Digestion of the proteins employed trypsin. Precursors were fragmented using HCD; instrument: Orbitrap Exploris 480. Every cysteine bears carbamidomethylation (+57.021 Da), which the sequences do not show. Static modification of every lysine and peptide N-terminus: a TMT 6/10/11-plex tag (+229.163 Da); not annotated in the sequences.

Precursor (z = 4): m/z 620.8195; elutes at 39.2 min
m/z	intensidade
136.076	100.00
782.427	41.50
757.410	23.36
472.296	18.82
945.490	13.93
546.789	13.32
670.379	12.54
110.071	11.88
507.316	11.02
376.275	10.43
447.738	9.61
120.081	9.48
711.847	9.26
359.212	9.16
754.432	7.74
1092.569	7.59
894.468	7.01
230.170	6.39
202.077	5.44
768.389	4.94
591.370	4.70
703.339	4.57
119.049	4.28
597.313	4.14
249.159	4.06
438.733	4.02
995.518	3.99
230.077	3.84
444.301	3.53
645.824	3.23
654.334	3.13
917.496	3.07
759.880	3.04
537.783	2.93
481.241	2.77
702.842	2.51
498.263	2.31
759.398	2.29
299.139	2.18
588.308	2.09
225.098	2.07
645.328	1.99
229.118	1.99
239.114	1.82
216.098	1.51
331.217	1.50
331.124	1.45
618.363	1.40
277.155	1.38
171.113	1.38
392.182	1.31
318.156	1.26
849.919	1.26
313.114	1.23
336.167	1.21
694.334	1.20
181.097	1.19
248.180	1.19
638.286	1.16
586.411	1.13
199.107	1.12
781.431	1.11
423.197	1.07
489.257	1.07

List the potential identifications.
EIFYYLDNTPTHSYMK
Reliability: 85%
Competing matches: ELFYYLDNTPTHSYMK (prob. 15%)
The I/L forms fit the peaks equally well.

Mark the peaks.
imm H 110.071, imm F 120.081, imm Y 136.076, internal-TP-CO 171.113, internal-TP-H2O 181.097, internal-TP 199.107, internal-NT 216.098, internal-HS 225.098, internal-LD 229.118, internal-DN 230.077, tag ion 230.170, internal-TH 239.114, internal-YL-CO 249.159, internal-YL 277.155, internal-DNT-H2O 313.114, internal-PTH-H2O 318.156, internal-DNT 331.124, a1 331.217, internal-PTH 336.167, b1 359.212, y1 376.275, internal-YLD 392.182, internal-PTHS 423.197, y5-H2O++ 438.733, a2 444.301, y5++ 447.738, b2 472.296, y6-H2O++ 489.257, y6++ 498.263, y2 507.316, y7-H2O++ 537.783, y7++ 546.789, y8-H2O++ 588.308, a3 591.370, y8++ 597.313, y9-H2O++ 645.328, y9-NH3++ 645.824, y9++ 654.334, y3 670.379, y10-H2O++ 702.842, y10-NH3++ 703.339, y10++ 711.847, a4 754.432, y4 757.410, y11-NH3++ 759.880, y11++ 768.389, b4 782.427, y12++ 849.919, y5 894.468, a5 917.496, b5 945.490, y6 995.518, y7 1092.569

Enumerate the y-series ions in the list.
y1, y2, y3, y4, y5, y6, y7, y8, y9, y10, y11 and y12.

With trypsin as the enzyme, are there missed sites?
Missed cleavages: none.